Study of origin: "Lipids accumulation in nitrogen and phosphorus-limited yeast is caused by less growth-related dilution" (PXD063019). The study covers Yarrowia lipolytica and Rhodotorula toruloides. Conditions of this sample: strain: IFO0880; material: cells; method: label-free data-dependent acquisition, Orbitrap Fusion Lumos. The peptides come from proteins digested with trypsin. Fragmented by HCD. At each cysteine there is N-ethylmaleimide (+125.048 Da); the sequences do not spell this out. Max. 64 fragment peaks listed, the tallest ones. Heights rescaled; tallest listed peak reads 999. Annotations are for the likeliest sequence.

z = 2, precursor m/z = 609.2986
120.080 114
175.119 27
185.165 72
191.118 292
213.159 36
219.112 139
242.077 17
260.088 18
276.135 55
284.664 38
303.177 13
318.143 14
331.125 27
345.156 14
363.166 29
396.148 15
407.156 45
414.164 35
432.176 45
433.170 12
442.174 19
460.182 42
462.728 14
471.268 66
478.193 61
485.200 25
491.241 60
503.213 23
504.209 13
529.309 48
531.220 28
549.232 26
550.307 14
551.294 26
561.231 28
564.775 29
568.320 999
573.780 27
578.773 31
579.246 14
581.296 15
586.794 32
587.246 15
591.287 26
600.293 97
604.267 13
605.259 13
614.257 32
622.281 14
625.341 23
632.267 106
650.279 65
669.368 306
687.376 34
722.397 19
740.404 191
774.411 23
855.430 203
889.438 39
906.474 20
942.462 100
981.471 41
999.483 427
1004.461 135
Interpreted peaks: 175.119 (y1 +R); 303.177 (y2 +Q); 471.268 (y4 +PA); 568.320 (y5 +P); 669.368 (y6 +T); 740.404 (y7 +A); 855.430 (y8 +D); 942.462 (y9 +S); 999.483 (y10 +G); 573.780 (y11^2 +F); 219.112 (b2 +AF); 276.135 (b3 +G); 363.166 (b4 +S); 478.193 (b5 +D); 549.232 (b6 +A); 650.279 (b7 +T); 551.294 (y5-NH3); 722.397 (y7-H2O); 462.728 (y9-H2O^2); 981.471 (y10-H2O); 491.241 (y10-H2O^2); 564.775 (y11-H2O^2); 345.156 (b4-H2O); 460.182 (b5-H2O); 531.220 (b6-H2O); 632.267 (b7-H2O); 191.118 (a2); 622.281 (a7); 600.293 (prec-H2O^2); 242.077 (int. GSD-H2O); 260.088 (int. GSD); 331.125 (int. GSDA); 407.156 (int. FGSD); 120.080 (immonium F)
Peptide matches:
1) AFGSDATPPAQR: almost certain, 99%
Matched intensity: 81%
Backbone bonds with an ion: 10 of 11
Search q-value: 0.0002
Measured neutral mass: 1216.583 Da